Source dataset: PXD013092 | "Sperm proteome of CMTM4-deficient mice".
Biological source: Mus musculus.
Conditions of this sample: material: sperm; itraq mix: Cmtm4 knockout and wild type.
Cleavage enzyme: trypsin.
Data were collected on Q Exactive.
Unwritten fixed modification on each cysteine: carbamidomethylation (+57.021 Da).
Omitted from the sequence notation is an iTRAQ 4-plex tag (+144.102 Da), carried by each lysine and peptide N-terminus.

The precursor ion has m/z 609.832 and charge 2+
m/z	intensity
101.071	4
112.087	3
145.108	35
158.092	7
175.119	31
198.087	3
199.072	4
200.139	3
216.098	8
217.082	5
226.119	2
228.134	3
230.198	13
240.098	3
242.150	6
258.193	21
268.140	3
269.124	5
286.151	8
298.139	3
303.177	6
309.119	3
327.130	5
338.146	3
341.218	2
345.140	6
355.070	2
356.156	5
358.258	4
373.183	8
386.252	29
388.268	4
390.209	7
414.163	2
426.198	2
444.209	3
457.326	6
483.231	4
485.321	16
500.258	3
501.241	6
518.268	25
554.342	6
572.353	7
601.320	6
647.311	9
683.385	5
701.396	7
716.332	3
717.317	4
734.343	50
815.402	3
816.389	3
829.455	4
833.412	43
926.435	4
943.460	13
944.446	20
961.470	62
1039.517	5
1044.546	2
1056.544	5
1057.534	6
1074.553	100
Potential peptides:
1. LQVSEQSQR - 99%
PTMs: only the fixed ones
Elemental formula: C47[13C]3H87N16[15N]O18
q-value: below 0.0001
Protein's organism: Mus musculus
Measured neutral mass: 1217.649 Da
Fragment matches:
* 101.07 = immonium Q
* 112.09 = immonium R-NH3
* 145.11 = whole tag
* 158.09 = y1-NH3
* 175.12 = y1
* 198.09 = internal QS-H2O
* 199.07 = internal SE-H2O
* 200.14 = internal QV-CO
* 216.10 = internal QS
* 217.08 = internal SE
* 228.13 = internal QV
* 230.20 = a1
* 258.19 = b1
* 286.15 = y2-NH3
* 303.18 = y2
* 327.13 = internal SEQ-H2O
* 345.14 = internal SEQ
* 358.26 = a2
* 373.18 = y3-NH3
* 386.25 = b2
* 390.21 = y3
* 444.21 = internal QVSE
* 457.33 = a3
* 485.32 = b3
* 500.26 = y4-H2O
* 501.24 = y4-NH3
* 518.27 = y4
* 554.34 = b4-H2O
* 572.35 = b4
* 601.32 = p-NH3++
* 647.31 = y5
* 683.39 = b5-H2O
* 701.40 = b5
* 716.33 = y6-H2O
* 717.32 = y6-NH3
* 734.34 = y6
* 815.40 = y7-H2O
* 816.39 = y7-NH3
* 829.46 = b6
* 833.41 = y7
* 943.46 = y8-H2O
* 944.45 = y8-NH3
* 961.47 = y8
* 1044.55 = b8